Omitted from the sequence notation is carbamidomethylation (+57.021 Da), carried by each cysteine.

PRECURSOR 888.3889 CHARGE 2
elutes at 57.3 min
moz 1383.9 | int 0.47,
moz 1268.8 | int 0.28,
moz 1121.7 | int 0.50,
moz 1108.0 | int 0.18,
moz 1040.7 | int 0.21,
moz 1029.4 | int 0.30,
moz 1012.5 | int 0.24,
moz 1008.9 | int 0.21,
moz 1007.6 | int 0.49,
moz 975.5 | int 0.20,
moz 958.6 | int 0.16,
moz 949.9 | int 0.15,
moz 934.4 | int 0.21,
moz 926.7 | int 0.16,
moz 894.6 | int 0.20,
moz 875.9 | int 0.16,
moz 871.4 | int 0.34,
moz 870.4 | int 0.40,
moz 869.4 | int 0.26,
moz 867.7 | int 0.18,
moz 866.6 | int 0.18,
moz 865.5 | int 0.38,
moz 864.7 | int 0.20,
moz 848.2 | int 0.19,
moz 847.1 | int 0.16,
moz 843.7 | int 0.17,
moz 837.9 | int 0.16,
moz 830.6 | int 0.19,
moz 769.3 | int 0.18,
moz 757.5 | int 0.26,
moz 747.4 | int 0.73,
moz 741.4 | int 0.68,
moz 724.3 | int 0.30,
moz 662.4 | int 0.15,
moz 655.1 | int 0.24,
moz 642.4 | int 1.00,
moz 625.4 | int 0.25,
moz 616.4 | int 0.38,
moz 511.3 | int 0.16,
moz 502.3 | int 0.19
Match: M[+15.9949]NMDFNLFMNDIVR
Confidence: 75%
Next best: MNM[+15.9949]DFNLFMNDIVR [20%]
Positional isomers that this scan does not fully resolve.
Peak assignments under the best match:
502.3	y4
616.4	y5
655.1	b5
741.4	a6
747.4	y6
769.3	b6
894.6	y7
1007.6	y8
1012.5	b8-NH3
1029.4	b8
1121.7	y9
1268.8	y10
1383.9	y11

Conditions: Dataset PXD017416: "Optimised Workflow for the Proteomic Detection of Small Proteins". Derived from Bacillus subtilis subsp. subtilis str. 168. Conditions of this sample: strain: 168 trp+; material: cells (intracellular proteins); extract: Arg-C digest; method: LTQ Orbitrap Elite, CID. Which fragmentation method? CID. The fragment scans are low resolution (about ±0.5 m/z).